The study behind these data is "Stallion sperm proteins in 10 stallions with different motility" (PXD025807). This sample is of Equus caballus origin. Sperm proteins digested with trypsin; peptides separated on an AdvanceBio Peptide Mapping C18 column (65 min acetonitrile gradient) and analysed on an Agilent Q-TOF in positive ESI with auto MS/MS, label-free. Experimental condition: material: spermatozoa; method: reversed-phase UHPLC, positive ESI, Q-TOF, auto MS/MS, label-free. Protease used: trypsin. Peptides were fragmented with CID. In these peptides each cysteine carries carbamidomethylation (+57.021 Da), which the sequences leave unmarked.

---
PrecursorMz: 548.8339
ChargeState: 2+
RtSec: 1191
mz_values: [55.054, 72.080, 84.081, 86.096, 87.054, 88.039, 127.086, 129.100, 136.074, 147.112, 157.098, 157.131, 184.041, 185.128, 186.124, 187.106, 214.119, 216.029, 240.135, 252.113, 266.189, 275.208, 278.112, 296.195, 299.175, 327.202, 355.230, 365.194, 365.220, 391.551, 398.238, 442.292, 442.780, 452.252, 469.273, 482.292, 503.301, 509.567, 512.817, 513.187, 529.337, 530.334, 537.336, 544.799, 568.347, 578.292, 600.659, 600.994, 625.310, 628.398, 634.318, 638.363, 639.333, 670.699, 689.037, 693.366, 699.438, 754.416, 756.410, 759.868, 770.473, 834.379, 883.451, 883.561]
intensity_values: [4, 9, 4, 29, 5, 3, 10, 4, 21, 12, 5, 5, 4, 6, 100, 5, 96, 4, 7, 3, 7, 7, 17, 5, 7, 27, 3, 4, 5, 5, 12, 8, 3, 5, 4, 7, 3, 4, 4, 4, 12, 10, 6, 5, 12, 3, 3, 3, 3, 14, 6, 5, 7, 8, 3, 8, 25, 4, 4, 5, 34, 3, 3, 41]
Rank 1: NVLAAVSPVVK
Reliability: probable
Also possible: none
Mods: none | Elemental formula: C50H89N13O14 | Calculated mass: 1095.6652 Da | Matched intensity: 67% | Source protein: BTB domain-containing protein (LOC111770646, A0A3Q2ID94) | Measured neutral mass: 1095.653 Da | Residues whose order the peaks leave open: N1-V2, S7-V10
Peak identities: 72.080 = imm. V | 84.081 = imm. K-17 | 86.096 = imm. L/I | 87.054 = a1 | 129.100 = y1-18 | 147.112 = y1 | 185.128 = int LA | 186.124 = a2 | 187.106 = int VS | 214.119 = b2 | 296.195 = int PVV | 327.202 = b3 | 355.230 = int VLAA | 398.238 = b4 | 442.292 = y9(2+) | 452.252 = b5-17 | 469.273 = b5 | 529.337 = y5 | 568.347 = b6 | 628.398 = y6 | 638.363 = b7-17 | 699.438 = y7 | 770.473 = y8 | 883.561 = y9